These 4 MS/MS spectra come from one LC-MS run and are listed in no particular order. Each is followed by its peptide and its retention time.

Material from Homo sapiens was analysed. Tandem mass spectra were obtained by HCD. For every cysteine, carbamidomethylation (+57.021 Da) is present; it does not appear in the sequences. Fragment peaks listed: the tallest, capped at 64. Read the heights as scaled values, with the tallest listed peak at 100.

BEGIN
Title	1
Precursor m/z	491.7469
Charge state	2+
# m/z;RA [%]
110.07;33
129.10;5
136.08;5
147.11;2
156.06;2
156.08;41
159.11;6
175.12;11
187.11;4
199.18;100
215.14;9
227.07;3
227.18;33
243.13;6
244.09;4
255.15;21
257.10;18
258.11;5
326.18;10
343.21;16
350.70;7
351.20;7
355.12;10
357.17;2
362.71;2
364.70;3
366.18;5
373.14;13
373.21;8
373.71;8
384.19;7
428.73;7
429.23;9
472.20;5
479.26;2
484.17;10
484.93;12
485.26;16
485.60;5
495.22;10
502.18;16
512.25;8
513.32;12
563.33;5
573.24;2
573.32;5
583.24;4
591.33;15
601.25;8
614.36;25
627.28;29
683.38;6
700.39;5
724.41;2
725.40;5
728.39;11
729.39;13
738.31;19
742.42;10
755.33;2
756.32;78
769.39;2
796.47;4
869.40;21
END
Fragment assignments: 156.08 -> y1 +H, 255.15 -> y2 +V, 384.19 -> y3 +Q[+0.9840], 512.25 -> y4 +Q, 627.28 -> y5 +D, 756.32 -> y6 +E, 869.40 -> y7 +L, 227.18 -> b2 +LL, 366.18 -> y3-H2O, 495.22 -> y4-NH3, 738.31 -> y6-H2O, 199.18 -> a2, 215.14 -> int. LE-CO, 243.13 -> int. LE, 244.09 -> int. DQ, 258.11 -> int. QQ[+0.9840], 355.12 -> int. EDQ-H2O, 357.17 -> int. QQ[+0.9840]V, 373.14 -> int. EDQ, 472.20 -> int. DQQ[+0.9840]V, 502.18 -> int. EDQQ[+0.9840], 110.07 -> immonium H
Rank 1: LLEDQQ[+0.9840]VH
Reliability: very high
Retention time: 30.2 min

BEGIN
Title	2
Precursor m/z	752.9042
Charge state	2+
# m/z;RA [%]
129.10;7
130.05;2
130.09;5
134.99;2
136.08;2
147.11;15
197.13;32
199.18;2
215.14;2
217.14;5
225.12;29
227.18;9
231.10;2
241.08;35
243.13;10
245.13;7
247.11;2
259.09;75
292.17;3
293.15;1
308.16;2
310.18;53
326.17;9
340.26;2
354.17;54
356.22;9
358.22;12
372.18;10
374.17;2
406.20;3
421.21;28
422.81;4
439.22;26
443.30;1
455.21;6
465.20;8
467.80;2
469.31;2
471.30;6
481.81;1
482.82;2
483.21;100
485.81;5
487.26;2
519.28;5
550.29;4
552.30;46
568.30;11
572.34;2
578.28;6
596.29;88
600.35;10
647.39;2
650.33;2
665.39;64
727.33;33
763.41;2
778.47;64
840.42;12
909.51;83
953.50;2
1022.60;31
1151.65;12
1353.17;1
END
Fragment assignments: 147.11 -> y1 +K, 310.18 -> y2 +Y, 439.22 -> y3 +E, 552.30 -> y4 +L, 665.39 -> y5 +L, 778.47 -> y6 +I, 909.51 -> y7 +M, 1022.60 -> y8 +L, 1151.65 -> y9 +E, 225.12 -> b2 +[-17.0265]-QI, 354.17 -> b3 +E, 483.21 -> b4 +E, 596.29 -> b5 +L, 727.33 -> b6 +M, 840.42 -> b7 +I, 953.50 -> b8 +L, 129.10 -> y1-H2O, 130.09 -> y1-NH3, 292.17 -> y2-H2O, 293.15 -> y2-NH3, 421.21 -> y3-H2O, 465.20 -> b4-H2O, 578.28 -> b5-H2O, 197.13 -> a2, 326.17 -> a3, 455.21 -> a4, 568.30 -> a5, 199.18 -> int. IL-CO, 215.14 -> int. IE-CO, 217.14 -> int. LM-CO, 227.18 -> int. IL, 231.10 -> int. EE-CO, 241.08 -> int. EE-H2O, 243.13 -> int. IE, 245.13 -> int. LM, 259.09 -> int. EE, 340.26 -> int. ILL, 356.22 -> int. LLE, 358.22 -> int. LMI, 372.18 -> int. IEE, 374.17 -> int. ELM, 406.20 -> int. LEY, 469.31 -> int. ILLE, 471.30 -> int. LMIL, 487.26 -> int. ELMI, 519.28 -> int. LLEY, 136.08 -> immonium Y
Rank 1: [-17.0265]-QIEELMILLEYK
Reliability: very high
Retention time: 58.8 min

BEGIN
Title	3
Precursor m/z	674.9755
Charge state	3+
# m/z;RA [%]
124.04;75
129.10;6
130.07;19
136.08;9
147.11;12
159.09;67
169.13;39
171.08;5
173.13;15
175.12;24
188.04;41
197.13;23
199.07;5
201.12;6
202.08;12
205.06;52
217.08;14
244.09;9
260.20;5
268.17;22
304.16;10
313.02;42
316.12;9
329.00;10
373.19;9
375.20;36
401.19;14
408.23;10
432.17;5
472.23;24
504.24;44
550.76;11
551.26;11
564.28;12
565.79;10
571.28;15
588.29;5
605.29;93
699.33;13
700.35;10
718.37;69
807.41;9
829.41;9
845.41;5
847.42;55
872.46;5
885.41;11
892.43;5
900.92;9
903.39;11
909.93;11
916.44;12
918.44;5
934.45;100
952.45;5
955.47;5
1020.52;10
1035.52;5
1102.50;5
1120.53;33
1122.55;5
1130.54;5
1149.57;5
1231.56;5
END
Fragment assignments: 175.12 -> y1 +R, 304.16 -> y2 +E, 375.20 -> y3 +A, 504.24 -> y4 +E, 605.29 -> y5 +T, 718.37 -> y6 +L, 847.42 -> y7 +E, 934.45 -> y8 +S, 1120.53 -> y9 +W, 909.93 -> y16 2+, 205.06 -> b2 +GM[+15.9949], 401.19 -> b4 +PV, 472.23 -> b5 +A, 903.39 -> b9, 829.41 -> y7-H2O, 916.44 -> y8-H2O, 1231.56 -> y10-NH3, 900.92 -> y16-H2O 2+, 408.23 -> b5-CH4SO, 373.19 -> a4, 169.13 -> int. PV-CO, 197.13 -> int. PV, 199.07 -> int. TD-H2O, 217.08 -> int. TD, 244.09 -> int. DQ, 268.17 -> int. PVA, 571.28 -> int. PVASTD, 159.09 -> immonium W
Rank 1: GM[+15.9949]PVASTDQWSELTEAER
Reliability: very high
Retention time: 43.3 min

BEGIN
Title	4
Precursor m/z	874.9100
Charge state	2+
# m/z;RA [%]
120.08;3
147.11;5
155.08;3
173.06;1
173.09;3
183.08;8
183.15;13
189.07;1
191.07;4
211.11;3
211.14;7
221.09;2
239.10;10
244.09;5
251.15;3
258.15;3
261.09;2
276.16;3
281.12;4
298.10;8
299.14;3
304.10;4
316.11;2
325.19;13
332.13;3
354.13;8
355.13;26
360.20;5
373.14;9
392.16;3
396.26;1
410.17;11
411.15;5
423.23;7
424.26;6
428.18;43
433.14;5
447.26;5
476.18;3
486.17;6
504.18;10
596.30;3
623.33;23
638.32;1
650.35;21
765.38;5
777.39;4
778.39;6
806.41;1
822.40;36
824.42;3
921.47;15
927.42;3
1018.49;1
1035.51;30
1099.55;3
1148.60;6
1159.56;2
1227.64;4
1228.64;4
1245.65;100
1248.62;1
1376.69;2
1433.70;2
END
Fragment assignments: 147.11 -> y1 +K, 276.16 -> y2 +E, 423.23 -> y3 +F, 650.35 -> y6 +GGL, 765.38 -> y7 +D, 822.40 -> y8 +G, 921.47 -> y9 +V, 1035.51 -> y10 +N, 1148.60 -> y11 +I, 1245.65 -> y12 +P, 623.33 -> y12 2+, 1376.69 -> y13 +M, 1433.70 -> y14 +G, 316.11 -> b3 +EAD, 373.14 -> b4 +G, 504.18 -> b5 +M, 927.42 -> b9, 258.15 -> y2-H2O, 1018.49 -> y10-NH3, 1227.64 -> y12-H2O, 1228.64 -> y12-NH3, 183.08 -> b2-H2O, 298.10 -> b3-H2O, 355.13 -> b4-H2O, 486.17 -> b5-H2O, 173.09 -> a2, 476.18 -> a5, 173.06 -> int. DG, 183.15 -> int. PI-CO, 189.07 -> int. GM, 211.14 -> int. PI, 244.09 -> int. ADG, 304.10 -> int. DGM, 325.19 -> int. PIN, 120.08 -> immonium F
Rank 1: EADGMPINVGDGGLFEK
Reliability: very high
Retention time: 47.9 min